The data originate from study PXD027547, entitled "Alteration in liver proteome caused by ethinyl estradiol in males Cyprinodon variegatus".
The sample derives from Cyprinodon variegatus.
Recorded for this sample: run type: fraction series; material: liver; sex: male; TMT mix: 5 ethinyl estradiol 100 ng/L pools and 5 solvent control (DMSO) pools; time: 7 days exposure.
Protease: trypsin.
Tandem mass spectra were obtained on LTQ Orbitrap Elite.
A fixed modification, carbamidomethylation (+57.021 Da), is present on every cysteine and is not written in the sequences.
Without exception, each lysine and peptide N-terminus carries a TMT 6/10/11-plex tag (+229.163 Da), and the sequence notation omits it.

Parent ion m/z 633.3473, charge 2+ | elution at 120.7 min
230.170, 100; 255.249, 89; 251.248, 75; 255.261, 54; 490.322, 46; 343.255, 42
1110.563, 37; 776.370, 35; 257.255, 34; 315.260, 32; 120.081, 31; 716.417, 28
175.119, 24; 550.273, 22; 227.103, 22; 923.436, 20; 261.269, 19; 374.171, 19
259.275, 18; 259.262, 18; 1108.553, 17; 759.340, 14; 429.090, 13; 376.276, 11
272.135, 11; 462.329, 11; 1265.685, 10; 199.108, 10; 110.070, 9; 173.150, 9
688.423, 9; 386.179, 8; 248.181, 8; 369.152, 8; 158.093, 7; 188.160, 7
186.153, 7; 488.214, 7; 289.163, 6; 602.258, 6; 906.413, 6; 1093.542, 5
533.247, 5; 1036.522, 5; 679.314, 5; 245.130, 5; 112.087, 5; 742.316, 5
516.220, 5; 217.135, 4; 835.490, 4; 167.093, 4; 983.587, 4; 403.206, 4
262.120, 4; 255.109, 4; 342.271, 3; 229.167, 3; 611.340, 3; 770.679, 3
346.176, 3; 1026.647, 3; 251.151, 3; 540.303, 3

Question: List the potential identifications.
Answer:
1. LFPEFNNR: 0.99

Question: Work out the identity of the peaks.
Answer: imm. R-NH3 at 112.087, imm. F at 120.081, y(1)-NH3 at 158.093, y(1) at 175.119, tag ion at 230.170, y(2)-NH3 at 272.135, y(2) at 289.163, a(1) at 315.260, b(1) at 343.255, int(FPE) at 374.171, y(3)-NH3 at 386.179, y(3) at 403.206, a(2) at 462.329, int(PEFN) at 488.214, b(2) at 490.322, y(4)-NH3 at 533.247, y(4) at 550.273, int(PEFNN) at 602.258, y(5) at 679.314, a(4) at 688.423, b(4) at 716.417, y(6)-NH3 at 759.340, y(6) at 776.370, y(7)-NH3 at 906.413, y(7) at 923.436, precursor at 1265.685

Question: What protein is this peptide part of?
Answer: Carboxypeptidase (A0A3Q2FT04), residues 144 to 151.

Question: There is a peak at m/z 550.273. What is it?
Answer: The signal at m/z 550.273 corresponds to y(4), namely the last 4 residues (FNNR), charge 1+.